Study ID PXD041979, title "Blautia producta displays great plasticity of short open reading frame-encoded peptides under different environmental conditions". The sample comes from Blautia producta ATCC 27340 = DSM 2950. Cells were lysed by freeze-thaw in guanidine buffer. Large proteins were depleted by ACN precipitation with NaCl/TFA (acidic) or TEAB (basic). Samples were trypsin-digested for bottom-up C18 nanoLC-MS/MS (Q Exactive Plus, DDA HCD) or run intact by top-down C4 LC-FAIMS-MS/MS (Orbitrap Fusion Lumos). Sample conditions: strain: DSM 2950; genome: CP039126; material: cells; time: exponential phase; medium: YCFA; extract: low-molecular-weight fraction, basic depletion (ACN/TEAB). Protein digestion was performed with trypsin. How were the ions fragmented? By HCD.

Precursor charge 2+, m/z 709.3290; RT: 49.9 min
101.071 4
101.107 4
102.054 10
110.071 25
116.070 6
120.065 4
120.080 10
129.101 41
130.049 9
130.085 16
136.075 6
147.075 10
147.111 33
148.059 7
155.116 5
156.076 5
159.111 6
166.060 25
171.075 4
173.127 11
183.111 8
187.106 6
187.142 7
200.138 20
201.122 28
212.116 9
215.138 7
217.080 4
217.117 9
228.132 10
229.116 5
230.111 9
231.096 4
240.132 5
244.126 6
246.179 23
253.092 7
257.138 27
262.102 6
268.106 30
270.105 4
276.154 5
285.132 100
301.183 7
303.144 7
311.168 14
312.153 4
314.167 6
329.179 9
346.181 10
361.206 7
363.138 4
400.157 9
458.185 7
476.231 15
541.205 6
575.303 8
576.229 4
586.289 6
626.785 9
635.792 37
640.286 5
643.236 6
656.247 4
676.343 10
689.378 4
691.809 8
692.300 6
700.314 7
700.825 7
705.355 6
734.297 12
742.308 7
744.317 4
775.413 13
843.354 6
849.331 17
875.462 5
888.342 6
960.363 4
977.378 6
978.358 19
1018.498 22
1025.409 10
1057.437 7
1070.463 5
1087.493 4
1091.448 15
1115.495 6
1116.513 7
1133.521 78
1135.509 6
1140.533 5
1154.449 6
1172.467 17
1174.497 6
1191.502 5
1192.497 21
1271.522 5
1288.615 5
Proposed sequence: FHN(+0.98)GADVTVDDVK
Certainty: 99%
Next best: -
Calculated mass: 1416.6521 Da
Intensity explained: 53%
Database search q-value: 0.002
Source protein: ABC transporter substrate-binding protein (GXM18_26750, A0ABX6JJ88)
Species: Blautia producta
Precursor neutral mass: 1416.643 Da
Order taken from the database: G4-D6
Ion assignments: K immonium at 101.107 | H immonium at 110.071 | F immonium at 120.080 | y1-H2O at 129.101 | y1-NH3 at 130.085 | y1 at 147.111 | internal VT-CO at 173.127 | internal VT-H2O at 183.111 | internal VT at 201.122 | y2 at 246.179 | internal HN(+0.98) at 253.092 | a2 at 257.138 | b2 at 285.132 | y3 at 361.206 | b3 at 400.157 | y4 at 476.231 | y5 at 575.303 | y12-H2O^2 at 626.785 | y12^2 at 635.792 | b6 at 643.236 | y6 at 676.343 | precursor-H2O^2 at 700.314 | b7 at 742.308 | y7 at 775.413 | b8 at 843.354 | y10 at 1018.498 | b10 at 1057.437 | y11-H2O at 1115.495 | y11 at 1133.521 | b11-H2O at 1154.449 | b11 at 1172.467